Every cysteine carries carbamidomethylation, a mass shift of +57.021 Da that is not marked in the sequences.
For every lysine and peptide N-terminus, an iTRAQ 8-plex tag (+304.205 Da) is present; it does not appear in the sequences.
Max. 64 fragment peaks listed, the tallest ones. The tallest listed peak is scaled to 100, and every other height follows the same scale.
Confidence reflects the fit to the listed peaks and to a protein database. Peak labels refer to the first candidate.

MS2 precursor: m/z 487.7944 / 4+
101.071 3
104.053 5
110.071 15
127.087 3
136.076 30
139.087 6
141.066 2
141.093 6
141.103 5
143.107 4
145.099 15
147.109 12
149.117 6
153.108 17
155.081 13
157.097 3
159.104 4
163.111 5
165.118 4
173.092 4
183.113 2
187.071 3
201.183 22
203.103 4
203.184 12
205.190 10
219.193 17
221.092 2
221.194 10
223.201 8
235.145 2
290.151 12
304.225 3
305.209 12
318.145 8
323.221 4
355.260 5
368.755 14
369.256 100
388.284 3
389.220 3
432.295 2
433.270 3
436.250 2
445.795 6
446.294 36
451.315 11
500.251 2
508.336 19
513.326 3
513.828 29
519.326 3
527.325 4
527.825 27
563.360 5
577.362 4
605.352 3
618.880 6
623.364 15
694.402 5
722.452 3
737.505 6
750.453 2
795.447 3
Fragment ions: b1^2 at 369.256, b3^2 at 446.294, Y immonium at 136.076, b4^2 at 527.825, y2 at 508.336, y3 at 623.364, internal-PG at 155.081, cleaved tag at 305.209, y1 at 451.315, internal-PGY at 318.145, b6-H2O^2 at 618.880, b1 at 737.505, y4 at 694.402, b5^2 at 577.362, internal-TA at 173.092, internal-PG-CO at 127.087, y5 at 795.447, y3-H2O at 605.352, y5-H2O^2 at 389.220, internal-AD at 187.071, internal-GY at 221.092
Ranking:
* KPGYVTADGK (99%)
Modified residues: only the fixed ones | Bonds covered: 8 of 9 | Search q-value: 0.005 | Species: Capra hircus | Precursor neutral mass: 1947.148 Da | Cleavage: one end was not made by the enzyme

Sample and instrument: organism=Capra hircus. Conditions of this sample: strain: Anhui white goat; material: ovary; itraq mix: prepubertal and pubertal ovaries. Digestion protease: trypsin. Instrument for these spectra: Q Exactive HF.